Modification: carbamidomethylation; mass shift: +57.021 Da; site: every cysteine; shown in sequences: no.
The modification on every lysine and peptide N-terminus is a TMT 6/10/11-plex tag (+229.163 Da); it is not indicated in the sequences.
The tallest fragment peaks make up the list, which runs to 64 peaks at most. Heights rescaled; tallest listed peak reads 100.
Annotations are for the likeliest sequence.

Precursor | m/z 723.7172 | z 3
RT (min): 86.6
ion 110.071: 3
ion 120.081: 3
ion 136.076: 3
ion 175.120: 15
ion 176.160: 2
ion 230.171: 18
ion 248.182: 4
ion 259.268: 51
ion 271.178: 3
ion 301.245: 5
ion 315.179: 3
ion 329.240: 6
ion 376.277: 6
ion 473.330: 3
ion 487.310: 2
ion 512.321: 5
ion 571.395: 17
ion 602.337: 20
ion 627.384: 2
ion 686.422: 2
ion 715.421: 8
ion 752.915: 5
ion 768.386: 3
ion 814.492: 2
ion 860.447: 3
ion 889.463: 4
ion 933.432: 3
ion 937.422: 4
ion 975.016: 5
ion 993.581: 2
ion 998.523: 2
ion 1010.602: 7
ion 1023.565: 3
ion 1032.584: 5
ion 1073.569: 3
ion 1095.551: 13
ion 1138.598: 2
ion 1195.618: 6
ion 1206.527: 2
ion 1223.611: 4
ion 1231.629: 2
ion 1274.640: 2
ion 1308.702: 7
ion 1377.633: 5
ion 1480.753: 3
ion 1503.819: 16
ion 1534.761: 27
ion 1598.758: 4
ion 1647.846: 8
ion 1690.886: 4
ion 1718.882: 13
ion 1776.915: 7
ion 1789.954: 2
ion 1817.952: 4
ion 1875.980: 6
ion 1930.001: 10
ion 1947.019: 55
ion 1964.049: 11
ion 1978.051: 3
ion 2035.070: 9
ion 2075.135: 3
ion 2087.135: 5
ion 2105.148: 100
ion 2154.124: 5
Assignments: 175.120: y1 | 571.395: y5 | 686.422: y6 | 329.240: b1 | 487.310: b3 | 602.337: b4 | 715.421: b5 | 814.492: b6 | 1095.551: b9 | 1223.611: b10 | 1598.758: b13 | 271.178: y2-NH3 | 1010.602: y9-CH4SO | 1503.819: y14-CH4SO | 1776.915: y17-CH4SO | 1534.761: b13-CH4SO | 1647.846: b14-CH4SO | 1718.882: b15-CH4SO | 1817.952: b16-CH4SO | 301.245: a1 | 1195.618: a10 | 230.171: whole tag
Likeliest peptide: VSADLVGSDQLM[+15.9949]DLAVLR with a sodium ion in place of a proton (+21.982 Da); the site is not settled
Assignment confidence: good
From protein: Uncharacterized serine protease YyxA (yyxA, P39668) | Position in protein: 147-164 | Observed mass: 2168.130 Da

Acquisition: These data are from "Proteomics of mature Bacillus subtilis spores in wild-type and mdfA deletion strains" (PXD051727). Source species: Bacillus subtilis PY79. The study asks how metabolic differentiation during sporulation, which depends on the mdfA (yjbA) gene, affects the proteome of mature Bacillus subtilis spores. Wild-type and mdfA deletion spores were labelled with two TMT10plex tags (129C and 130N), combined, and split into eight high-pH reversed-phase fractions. The protease used was trypsin. Mass spectrometer: Orbitrap Fusion.